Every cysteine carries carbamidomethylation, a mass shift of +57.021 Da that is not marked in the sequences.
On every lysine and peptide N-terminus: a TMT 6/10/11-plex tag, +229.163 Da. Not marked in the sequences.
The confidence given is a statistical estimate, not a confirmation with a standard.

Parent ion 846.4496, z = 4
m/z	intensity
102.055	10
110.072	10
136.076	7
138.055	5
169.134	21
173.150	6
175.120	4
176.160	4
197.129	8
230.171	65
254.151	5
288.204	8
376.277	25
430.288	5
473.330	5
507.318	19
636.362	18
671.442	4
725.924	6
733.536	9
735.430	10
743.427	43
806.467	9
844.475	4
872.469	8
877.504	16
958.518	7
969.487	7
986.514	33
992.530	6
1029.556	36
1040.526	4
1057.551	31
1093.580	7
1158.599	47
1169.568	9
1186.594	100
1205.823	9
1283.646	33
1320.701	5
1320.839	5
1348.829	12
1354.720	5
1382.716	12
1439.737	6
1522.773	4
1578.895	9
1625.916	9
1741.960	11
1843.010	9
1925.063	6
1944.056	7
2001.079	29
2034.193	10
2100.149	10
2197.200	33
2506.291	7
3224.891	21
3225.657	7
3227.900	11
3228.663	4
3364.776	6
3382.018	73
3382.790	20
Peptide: LREDENAEPVGTTYQKTDAAVEMK [99%]
Modifications: only the fixed ones
Elemental formula: C137[13C]12H243N34[15N]3O49S
Share of listed intensity explained: 76%
Bonds covered: 20 of 23
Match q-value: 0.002
Protein match: Drebrin (DBN1, Q16643)
Neutral mass: 3381.769 Da
Matched peaks:
- Imm-E, 102.055
- Imm-Y, 136.076
- internal-PV-CO, 169.134
- internal-PV, 197.129
- cleaved tag, 230.171
- internal-PVG, 254.151
- y_1, 376.277
- y_2, 507.318
- y_3, 636.362
- y_9^2+, 725.924
- y_4, 735.430
- b_4, 743.427
- y_5, 806.467
- a_5, 844.475
- b_5, 872.469
- y_6, 877.504
- a_6, 958.518
- b_6-NH3, 969.487
- b_6, 986.514
- y_7, 992.530
- a_7, 1029.556
- b_7-NH3, 1040.526
- b_7, 1057.551
- y_8, 1093.580
- a_8, 1158.599
- b_8-NH3, 1169.568
- b_8, 1186.594
- b_9, 1283.646
- a_10, 1354.720
- b_10, 1382.716
- b_11, 1439.737
- b_12-H2O, 1522.773
- y_10, 1578.895
- y_11, 1741.960
- y_12, 1843.010
- y_13, 1944.056
- y_14, 2001.079
- y_15, 2100.149
- y_16, 2197.200
- b_18, 2506.291
- p, 3382.790

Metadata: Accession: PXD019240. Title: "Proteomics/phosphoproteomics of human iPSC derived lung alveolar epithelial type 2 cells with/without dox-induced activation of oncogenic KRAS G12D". The material is from Homo sapiens. The sample: strain: iPSC line with NKX2-1 GFP and SFTPC tdTomato reporters; material: iPSC-derived alveolar epithelial type 2 cells; genotype: doxycycline-inducible KRAS G12D in AAVS1; extract: whole proteome; tmt mix: doxycycline vs vehicle. Proteins were cut into peptides with trypsin. The instrument used was Q Exactive HF-X. These are deconvoluted peaks, so an ion of higher charge, the precursor included, can appear at its 1+ m/z.